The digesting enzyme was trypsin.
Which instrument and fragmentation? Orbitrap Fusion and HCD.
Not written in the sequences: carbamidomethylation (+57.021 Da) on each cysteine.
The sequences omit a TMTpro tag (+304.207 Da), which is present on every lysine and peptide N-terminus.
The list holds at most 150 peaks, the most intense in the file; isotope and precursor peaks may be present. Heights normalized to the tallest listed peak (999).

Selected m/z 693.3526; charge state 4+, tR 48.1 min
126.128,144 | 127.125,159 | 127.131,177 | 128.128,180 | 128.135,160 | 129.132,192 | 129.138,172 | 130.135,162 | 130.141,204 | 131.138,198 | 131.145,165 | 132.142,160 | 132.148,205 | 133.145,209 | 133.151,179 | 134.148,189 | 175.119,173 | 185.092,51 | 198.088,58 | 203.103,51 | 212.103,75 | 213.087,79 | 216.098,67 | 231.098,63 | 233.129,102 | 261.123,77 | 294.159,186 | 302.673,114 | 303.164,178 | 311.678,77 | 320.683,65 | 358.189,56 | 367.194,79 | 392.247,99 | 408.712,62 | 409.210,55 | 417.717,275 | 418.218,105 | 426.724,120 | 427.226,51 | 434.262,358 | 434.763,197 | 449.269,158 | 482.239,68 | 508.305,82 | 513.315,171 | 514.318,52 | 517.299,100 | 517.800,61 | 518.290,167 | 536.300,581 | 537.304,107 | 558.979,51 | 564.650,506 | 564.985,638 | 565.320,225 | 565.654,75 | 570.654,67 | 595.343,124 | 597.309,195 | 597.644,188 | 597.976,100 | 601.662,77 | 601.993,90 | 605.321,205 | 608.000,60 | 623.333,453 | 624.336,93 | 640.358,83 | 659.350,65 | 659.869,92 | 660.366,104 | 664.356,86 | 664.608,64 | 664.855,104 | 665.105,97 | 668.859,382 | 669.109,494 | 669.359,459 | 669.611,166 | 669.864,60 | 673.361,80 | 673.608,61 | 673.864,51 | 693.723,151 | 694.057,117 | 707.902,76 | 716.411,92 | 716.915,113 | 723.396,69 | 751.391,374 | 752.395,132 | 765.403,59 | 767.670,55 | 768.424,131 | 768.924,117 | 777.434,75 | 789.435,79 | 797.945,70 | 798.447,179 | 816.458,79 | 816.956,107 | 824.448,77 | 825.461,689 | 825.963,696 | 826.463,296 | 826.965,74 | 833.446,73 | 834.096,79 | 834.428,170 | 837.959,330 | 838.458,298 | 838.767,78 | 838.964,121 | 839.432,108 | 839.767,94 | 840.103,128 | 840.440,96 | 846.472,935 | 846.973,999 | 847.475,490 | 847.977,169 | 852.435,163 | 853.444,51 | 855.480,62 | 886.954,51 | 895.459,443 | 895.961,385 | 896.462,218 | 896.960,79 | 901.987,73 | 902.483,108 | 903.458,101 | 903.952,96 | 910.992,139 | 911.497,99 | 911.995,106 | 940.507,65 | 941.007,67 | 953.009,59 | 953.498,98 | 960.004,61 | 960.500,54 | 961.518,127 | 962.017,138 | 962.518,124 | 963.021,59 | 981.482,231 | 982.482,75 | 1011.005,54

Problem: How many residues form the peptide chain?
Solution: 21 residues.

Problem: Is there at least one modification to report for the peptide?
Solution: Yes. To report: phosphorylation on S14.

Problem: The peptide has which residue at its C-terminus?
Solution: Arginine [R].

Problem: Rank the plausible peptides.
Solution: SGSSQTEPYLERPS[Phospho]PTRPLQR [98%]

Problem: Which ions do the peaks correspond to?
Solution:
ion	m/z
y(14)-98^2 13C	846.97
y(14)-98^2	846.47
b(3)	536.30
precursor-98^4 13C	669.11
y(14)-98^2 13C2	847.48
precursor-98^4 13C2	669.36
b(4)	623.33
y(14)^2	895.46
y(14)^2 13C	895.96
precursor-98^4	668.86
b(5)	751.39
y(7)^2	434.26
b(7)	981.48
y(14)^2 13C2	896.46
reporter	133.15
b(4)-18	605.32
reporter	132.15
reporter	130.14
reporter	131.14
y(7)^2 13C	434.76
y(14)^3	597.31
reporter	129.13
reporter	134.15
y(14)^3 13C	597.64
reporter	128.13
reporter	133.15
reporter	127.13
y(1)	175.12
reporter	129.14
y(4)	513.32
b(6)-18	834.43
y(14)-98^2 13C3	847.98
b(3)-18	518.29
precursor-98^4 13C3	669.61
reporter	131.15
b(6)	852.44
reporter	130.14
reporter	132.14
reporter	128.14
reporter	127.13
b(2)	449.27
reporter	126.13
y(15)-98^2	910.99
y(16)-98^2 13C	962.02
b(5) 13C	752.40
y(16)-98^2	961.52
y(16)-98^2 13C2	962.52
y(12)-98^2 13C	716.92
b(3) 13C	537.30
y(15)-98^2 13C2	912.00
y(11)-98^2 13C	660.37
int PY-28	233.13
b(14)-98^2	903.46
y(9)-98^2	517.30
y(14)^3 13C2	597.98
b(1)	392.25
y(15)-98^2 13C	911.50
b(14)-98^2 13C	903.95
b(4) 13C	624.34
y(11)-98^2	659.87
y(12)-98^2	716.41
a(3)	508.31
y(14)^2 13C3	896.96
int TE-18	213.09
int PY	261.12
a(6)	824.45
b(7) 13C	982.48
y(13)-98^2	797.95
a(5)	723.40
int SQ	216.10
int PYLER	659.35
int TE	231.10
y(9)-98^2 13C	517.80
y(16)-98^2 13C3	963.02
y(12)^2	765.40
int SQ-18	198.09
y(4) 13C	514.32
b(6) 13C	853.44
int TE-28	203.10
y(14)-17^2	886.95